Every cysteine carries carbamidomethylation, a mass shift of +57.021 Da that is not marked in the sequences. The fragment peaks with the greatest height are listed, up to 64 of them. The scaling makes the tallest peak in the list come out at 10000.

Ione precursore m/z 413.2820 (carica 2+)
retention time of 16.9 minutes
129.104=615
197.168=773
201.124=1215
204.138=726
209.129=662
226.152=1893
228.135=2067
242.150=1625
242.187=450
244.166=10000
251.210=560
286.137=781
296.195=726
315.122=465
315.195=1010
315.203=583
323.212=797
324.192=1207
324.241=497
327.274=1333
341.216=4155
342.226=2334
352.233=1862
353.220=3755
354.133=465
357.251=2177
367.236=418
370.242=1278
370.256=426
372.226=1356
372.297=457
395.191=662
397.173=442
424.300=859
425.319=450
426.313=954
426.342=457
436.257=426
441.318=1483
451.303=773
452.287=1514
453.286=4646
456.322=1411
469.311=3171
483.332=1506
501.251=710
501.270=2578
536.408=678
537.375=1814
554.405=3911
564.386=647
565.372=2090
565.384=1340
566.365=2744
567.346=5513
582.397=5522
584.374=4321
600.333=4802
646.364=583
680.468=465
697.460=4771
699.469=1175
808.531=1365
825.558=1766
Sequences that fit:
  KIQVLPK, secure
Modified residues: none | Formula: C39H72N10O9 | Calculated monoisotopic mass: 824.5484 Da | Precursor mass error: +1.3 ppm | Source protein: Large ribosomal subunit protein bL25 (rplY, Q57BY2) | Protein positions: 72-78 | Species: Brucella abortus | Observed mass: 824.549 Da | Residues the ladder does not order: P6-K7
Explained peaks:
226.15: b4-18(2+)
228.14: int(QV)
242.15: int(IQ)
242.19: b2
244.17: y2
341.22: int(IQV)
352.23: b3-18
353.22: b3-17
357.25: y3
370.24: b3
441.32: a4
451.30: b4-18
452.29: b4-17
456.32: y4
469.31: b4
554.41: a5
564.39: b5-18
565.37: b5-17
567.35: y5-17
582.40: b5
584.37: y5
697.46: y6
825.56: prec

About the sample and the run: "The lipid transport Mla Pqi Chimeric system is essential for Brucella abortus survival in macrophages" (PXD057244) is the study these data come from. Biological source: Brucella abortus. Conditions of this sample: material: cell lysate; extract: Strep-tag affinity pull-down of MpcA (MagStrep XT beads). Digested with trypsin. Acquired on timsTOF Pro.